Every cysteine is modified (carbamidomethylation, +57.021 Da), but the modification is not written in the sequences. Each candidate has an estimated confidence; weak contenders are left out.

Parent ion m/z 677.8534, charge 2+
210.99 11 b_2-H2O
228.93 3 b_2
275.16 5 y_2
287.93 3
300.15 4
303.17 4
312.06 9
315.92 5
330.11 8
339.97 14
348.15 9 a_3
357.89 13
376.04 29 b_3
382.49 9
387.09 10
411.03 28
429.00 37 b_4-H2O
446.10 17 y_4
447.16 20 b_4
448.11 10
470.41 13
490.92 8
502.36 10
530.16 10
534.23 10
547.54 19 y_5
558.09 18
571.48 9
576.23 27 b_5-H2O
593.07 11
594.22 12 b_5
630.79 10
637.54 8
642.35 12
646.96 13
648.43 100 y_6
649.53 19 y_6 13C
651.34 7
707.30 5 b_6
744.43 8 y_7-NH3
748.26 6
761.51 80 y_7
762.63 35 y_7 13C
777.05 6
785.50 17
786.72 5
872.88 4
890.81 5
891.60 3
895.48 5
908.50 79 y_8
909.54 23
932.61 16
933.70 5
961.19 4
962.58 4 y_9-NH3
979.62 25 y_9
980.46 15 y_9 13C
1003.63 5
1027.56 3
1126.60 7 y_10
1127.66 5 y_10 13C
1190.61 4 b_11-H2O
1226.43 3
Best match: [+42.0106]-EGFAFITTGNKK (confidence 0.80)

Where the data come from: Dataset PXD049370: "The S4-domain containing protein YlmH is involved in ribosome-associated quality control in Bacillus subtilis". organism=Bacillus subtilis subsp. subtilis str. 168. Experimental condition: strain: 168; material: cells; medium: LB; extract: anti-FLAG affinity pull-down, in-gel tryptic digest. The protease used was trypsin. MS instrument: Q Exactive Plus. MS2 resolution: low (0.5 m/z tolerance).